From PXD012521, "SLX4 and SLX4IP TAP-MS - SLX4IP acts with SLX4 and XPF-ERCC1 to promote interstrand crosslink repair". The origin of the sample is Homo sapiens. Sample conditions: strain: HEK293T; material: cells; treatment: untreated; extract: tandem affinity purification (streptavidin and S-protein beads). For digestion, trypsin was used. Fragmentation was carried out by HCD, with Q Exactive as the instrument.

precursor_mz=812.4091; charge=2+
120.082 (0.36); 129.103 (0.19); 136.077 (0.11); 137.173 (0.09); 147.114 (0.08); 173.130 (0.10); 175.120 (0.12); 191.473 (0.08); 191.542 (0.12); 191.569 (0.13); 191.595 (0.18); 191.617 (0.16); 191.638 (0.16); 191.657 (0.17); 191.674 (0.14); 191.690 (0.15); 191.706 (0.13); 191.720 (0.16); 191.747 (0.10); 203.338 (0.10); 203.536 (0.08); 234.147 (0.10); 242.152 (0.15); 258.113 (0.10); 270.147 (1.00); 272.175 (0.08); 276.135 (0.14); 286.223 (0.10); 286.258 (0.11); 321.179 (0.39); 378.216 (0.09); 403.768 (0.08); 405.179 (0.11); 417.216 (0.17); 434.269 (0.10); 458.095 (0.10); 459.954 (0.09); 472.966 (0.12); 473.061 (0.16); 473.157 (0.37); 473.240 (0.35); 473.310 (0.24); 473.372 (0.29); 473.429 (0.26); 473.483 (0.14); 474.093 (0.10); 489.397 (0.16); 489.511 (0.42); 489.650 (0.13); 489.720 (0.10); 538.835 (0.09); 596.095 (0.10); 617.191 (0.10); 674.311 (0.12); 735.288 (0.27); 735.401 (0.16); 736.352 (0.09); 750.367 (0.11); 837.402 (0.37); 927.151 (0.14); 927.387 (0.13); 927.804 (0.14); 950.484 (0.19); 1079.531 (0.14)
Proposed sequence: (+27.99)-GALFQEISSNDISSK
Est. probability: 85%
Formula: C69H110N18O27; Calculated monoisotopic mass: 1622.7788 Da; Mass error: +15.3 ppm; Protein: DNA repair endonuclease XPF (ERCC4, Q92889); Residues: 773-787; Protein's organism: Homo sapiens; Measured neutral mass: 1622.804 Da; Order not shown by the fragments: G1-L3, S9-D11
Interpreted peaks: b(3) at 270.147 | y(3) at 321.179 | y(8) at 837.402 | imm F at 120.082 | y(9) at 950.484 | y(1)-H2O at 129.103 | b(4) at 417.216 | a(3) at 242.152 | y(10) at 1079.531 | int. FQE at 405.179 | y(7) at 750.367 | y(4) at 434.269 | y(2) at 234.147 | y(1) at 147.114